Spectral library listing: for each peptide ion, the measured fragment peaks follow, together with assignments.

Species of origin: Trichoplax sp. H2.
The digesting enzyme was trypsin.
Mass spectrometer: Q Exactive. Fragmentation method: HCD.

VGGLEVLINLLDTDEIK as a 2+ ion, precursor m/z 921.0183
(1060.5481;1.000) "y9"
(1173.6289;0.949) "y10"
(456.2433;0.859) "b5"
(1286.7111;0.854) "y11"
(1174.6484;0.701)
(214.1179;0.632) "b3"
(299.2063;0.552)
(129.1013;0.551) "a2"
(833.4171;0.513) "y7"
(720.3378;0.503) "y6"
(946.5077;0.470) "y8"
(555.3107;0.466) "b6"
(357.1736;0.425) "int. GGLE"
(569.3257;0.424)
(668.3917;0.399) "b7"
(175.1178;0.376)
(428.2483;0.371) "a5"
(510.2921;0.340)
(228.1325;0.224) "int. IN"
(289.1598;0.214)
(229.1171;0.208) "int. EV"
(1515.8171;0.207) "y13+i"
(243.1319;0.204) "int. LE"
(605.3094;0.190) "y5"
(136.0750;0.189)
(233.1635;0.189)
(1385.7928;0.186) "y12"
(438.2328;0.186) "b5-H2O"
(185.1630;0.170)
(171.1124;0.168) "int. GL"
(227.1741;0.157) "int. LI"
(527.3160;0.150) "a6"
(201.1227;0.148) "int. EV-CO"
(329.1826;0.143)
(953.4319;0.142)
(341.2155;0.139) "int. LIN"
(342.2006;0.138) "int. LEV"
(1514.8265;0.137) "y13"
(903.3865;0.130)
(722.3854;0.129)
Match probability: 0.99